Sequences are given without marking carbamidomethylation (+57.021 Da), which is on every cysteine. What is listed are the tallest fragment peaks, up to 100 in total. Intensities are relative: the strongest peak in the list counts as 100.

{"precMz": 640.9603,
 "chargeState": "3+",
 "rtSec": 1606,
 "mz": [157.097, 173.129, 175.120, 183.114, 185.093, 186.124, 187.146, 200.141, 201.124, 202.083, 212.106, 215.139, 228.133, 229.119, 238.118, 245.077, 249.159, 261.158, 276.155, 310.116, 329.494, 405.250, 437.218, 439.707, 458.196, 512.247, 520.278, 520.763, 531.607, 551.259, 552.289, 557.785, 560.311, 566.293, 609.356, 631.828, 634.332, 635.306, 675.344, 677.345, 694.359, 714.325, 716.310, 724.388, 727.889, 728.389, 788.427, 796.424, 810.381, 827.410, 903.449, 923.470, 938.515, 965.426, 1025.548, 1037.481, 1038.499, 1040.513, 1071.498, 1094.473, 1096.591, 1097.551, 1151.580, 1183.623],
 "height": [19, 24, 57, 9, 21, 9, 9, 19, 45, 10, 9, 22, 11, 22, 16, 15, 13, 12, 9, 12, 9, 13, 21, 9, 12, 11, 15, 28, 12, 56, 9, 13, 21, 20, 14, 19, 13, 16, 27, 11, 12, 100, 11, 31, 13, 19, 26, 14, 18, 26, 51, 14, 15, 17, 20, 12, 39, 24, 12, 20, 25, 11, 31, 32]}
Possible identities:
  KYIDDQSDELYNFDR, probability 0.99
Precursor mass error: +2.8 ppm
Matched intensity: 28%
Cleavages seen: 9 of 14
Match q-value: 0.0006
Neutral mass: 1919.859 Da
Fragment matches:
y1 175.120
y3 437.218
y4 551.259
y5 714.325
y6 827.410
b3 405.250
b4 520.278
b5 635.306
b8 965.426
b9 1094.473
y6-NH3 810.381
Likely co-fragmented peptide: EVVHTVTLHDIDAINSR (3+), giving b2 229.119, b5 566.293, y6 675.344, y7 788.427, y9 1040.513

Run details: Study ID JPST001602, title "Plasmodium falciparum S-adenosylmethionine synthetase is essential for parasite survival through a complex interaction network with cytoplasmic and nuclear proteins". Experimental condition: organism: Plasmodium falciparum; strain: NF54; extract: streptavidin pull-down of biotinylated proteins; method: nanoLC-MS/MS Orbitrap Exploris 480 DDA positive mode. Enzymatic digestion was performed using trypsin. Which fragmentation method? HCD.